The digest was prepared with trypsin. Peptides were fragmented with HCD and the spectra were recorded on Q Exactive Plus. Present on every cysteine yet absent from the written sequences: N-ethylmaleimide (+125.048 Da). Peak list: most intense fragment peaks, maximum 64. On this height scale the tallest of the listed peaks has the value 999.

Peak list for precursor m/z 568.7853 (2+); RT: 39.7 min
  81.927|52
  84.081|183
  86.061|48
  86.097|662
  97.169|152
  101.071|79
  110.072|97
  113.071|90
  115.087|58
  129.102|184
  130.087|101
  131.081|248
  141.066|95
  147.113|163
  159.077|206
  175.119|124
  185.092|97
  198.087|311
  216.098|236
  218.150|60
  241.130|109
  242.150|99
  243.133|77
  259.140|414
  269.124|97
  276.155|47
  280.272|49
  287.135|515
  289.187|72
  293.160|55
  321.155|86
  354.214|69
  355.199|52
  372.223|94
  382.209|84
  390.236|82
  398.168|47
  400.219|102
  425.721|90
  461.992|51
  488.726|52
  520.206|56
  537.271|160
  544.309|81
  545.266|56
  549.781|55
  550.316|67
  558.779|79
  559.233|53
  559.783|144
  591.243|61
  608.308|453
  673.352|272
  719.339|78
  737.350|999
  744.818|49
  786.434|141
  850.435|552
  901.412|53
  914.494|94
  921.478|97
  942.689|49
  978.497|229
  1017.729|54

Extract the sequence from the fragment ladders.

The precursor, m/z 568.7853 with charge state 2+, has neutral mass 1135.556 Da.

Stepping through the y ions from the C-terminus, beginning from water plus a proton (19.018):
y1 147.113: +128.095 = K
y2 218.150: +71.037 = A
y3 289.187: +71.037 = A
y4 390.236: +101.049 = T
y5 537.271: +147.035 = M(+15.99)
y6 608.308: +71.037 = A
y7 737.350: +129.042 = E
y8 850.435: +113.085 = L/I
y9 921.478: +71.043 = A
y10 978.497: +57.019 = G
From the end of the y ladder to the whole peptide (MH+): 158.07 = a mass that would fit A + S, or G + T

b ladder, read from the N-terminal end, beginning with a proton (1.007):
b2 159.077: +158.070 = a mass that would fit A + S, or G + T
b3 216.098: +57.021 = G
b4 287.135: +71.037 = A
b5 400.219: +113.084 = L/I

Partial sequence: <gap 158.070>GALEAM[+15.9949]TAAK. L = Leu or Ile.

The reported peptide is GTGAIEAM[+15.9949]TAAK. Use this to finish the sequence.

GT weighs 158.069, for the gap of 158.070.
The peptide's calculated mass is 1135.554 Da.

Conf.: secure, 99%
Marked peaks:
737.35,y7
86.10,imm(L/I)
850.44,y8
287.14,b4
608.31,y6
259.14,a4
198.09,b3-H2O
673.35,y7-CH4SO
131.08,a2
216.10,b3
978.50,y10
159.08,b2
129.10,y1-H2O
84.08,imm(K-NH3)
147.11,y1
537.27,y5
559.78,prec-H2O²⁺
786.43,y8-CH4SO
400.22,b5
130.09,y1-NH3
242.15,int(GAI)
269.12,b4-H2O
921.48,y9
141.07,b2-H2O
372.22,y4-H2O
914.49,y10-CH4SO
425.72,y8²⁺
382.21,b5-H2O
390.24,y4
544.31,y6-CH4SO
719.34,y7-H2O
243.13,int(IE)
289.19,y3
218.15,y2
901.41,b10-H2O